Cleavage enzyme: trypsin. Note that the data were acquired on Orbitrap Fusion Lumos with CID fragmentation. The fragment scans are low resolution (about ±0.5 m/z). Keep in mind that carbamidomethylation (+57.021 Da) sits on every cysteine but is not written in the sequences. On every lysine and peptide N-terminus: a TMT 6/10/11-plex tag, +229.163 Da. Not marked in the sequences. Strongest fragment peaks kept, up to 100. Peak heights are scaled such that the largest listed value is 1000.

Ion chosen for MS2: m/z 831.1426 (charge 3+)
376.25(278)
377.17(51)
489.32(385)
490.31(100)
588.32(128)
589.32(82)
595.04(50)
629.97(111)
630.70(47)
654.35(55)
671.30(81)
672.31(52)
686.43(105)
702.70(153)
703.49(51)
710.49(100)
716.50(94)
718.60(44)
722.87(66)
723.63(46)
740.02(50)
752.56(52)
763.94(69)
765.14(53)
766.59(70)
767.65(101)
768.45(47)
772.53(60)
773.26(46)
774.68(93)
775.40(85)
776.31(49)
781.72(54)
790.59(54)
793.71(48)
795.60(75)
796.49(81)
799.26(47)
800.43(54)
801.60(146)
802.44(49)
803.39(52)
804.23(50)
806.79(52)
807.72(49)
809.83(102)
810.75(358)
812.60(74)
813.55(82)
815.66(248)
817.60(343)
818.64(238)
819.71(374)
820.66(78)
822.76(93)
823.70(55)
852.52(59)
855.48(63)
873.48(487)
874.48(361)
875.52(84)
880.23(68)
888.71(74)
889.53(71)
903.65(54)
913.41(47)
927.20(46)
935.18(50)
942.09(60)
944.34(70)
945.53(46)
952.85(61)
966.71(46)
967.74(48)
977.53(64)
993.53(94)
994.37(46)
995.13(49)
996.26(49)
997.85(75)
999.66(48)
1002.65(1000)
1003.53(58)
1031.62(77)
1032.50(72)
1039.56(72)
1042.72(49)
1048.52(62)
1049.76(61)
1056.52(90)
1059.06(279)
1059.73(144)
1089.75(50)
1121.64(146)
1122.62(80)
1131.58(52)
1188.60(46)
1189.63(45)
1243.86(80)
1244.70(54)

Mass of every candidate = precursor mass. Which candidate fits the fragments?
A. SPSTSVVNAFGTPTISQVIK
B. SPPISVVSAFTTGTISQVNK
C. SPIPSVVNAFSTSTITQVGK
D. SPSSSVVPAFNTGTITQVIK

D, sequence SPSSSVVPAFNTGTITQVIK.

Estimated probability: 0.99
Identified fragments: 873.48 b7, 489.32 y2, 817.60 y5, 1059.06 b19^2+, 376.25 y1, 702.70 b12^2+, 588.32 b4, 809.83 y13^2+, 490.31 y2 13C, 716.50 y4, 1031.62 y7, 1039.56 y18^2+, 855.48 b7-H2O, 377.17 y1 13C, 1188.60 b10